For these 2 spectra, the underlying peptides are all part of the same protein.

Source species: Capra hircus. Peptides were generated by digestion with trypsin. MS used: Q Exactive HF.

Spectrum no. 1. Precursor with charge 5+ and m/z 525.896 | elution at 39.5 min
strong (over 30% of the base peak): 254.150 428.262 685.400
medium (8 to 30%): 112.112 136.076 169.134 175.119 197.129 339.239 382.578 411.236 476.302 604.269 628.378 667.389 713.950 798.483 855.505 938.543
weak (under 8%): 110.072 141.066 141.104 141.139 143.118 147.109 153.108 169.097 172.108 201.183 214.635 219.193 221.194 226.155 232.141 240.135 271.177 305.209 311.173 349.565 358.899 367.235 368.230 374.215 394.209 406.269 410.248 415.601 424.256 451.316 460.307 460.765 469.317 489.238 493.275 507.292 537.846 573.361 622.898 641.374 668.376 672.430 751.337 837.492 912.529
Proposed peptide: [iTRAQ8plex]-K[iTRAQ8plex]VTHAVVTVPAYFN[Deamidated]DAQR - 98%
Explained peaks:
- imm H, 110.072
- imm Y, 136.076
- y1, 175.119
- b4^3, 358.899
- y3, 374.215
- b5^3, 382.578
- b6^3, 415.601
- b3-18^2, 460.307
- b3^2, 469.317
- y4, 489.238
- b4^2, 537.846
- b5^2, 573.361
- y5, 604.269
- b6^2, 622.898
- b7^2, 672.430
- b8-18^2, 713.950
- y6, 751.337

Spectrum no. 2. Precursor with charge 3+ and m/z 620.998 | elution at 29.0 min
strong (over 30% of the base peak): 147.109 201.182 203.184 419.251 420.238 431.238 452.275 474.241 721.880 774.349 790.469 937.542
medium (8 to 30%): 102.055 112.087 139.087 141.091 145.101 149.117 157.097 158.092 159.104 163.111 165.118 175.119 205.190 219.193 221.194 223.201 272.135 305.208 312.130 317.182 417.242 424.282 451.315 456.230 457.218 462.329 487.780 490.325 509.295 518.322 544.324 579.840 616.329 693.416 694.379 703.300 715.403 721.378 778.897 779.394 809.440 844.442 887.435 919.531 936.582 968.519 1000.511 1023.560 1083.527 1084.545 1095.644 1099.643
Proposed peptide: [iTRAQ8plex]-N[Deamidated]GRVEIIANDQGNR - 99%
Explained peaks:
- imm E, 102.055
- imm R-17, 112.087
- y1-17, 158.092
- y1, 175.119
- y2-17, 272.135
- b3^2, 317.182
- b1, 420.238
- b5^2, 431.238
- y4-18, 456.230
- y4-17, 457.218
- y4, 474.241
- b6^2, 487.780
- b7^2, 544.324
- b8^2, 579.840
- b3-17, 616.329
- b10^2, 694.379
- y6, 703.300
- b4-17, 715.403
- y13^2, 721.378
- y13^2 M+1, 721.880
- y7, 774.349
- b5-17, 844.442
- y8, 887.435
- y9, 1000.511

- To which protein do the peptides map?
  Endoplasmic reticulum chaperone BIP (HSPA5, A0A8C2RB60).

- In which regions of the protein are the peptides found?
  NGRVEIIANDQGNR (48-61), KVTHAVVTVPAYFNDAQR (165-182).

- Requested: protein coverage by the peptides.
  The covered part amounts to 32 of 753 residues (4%).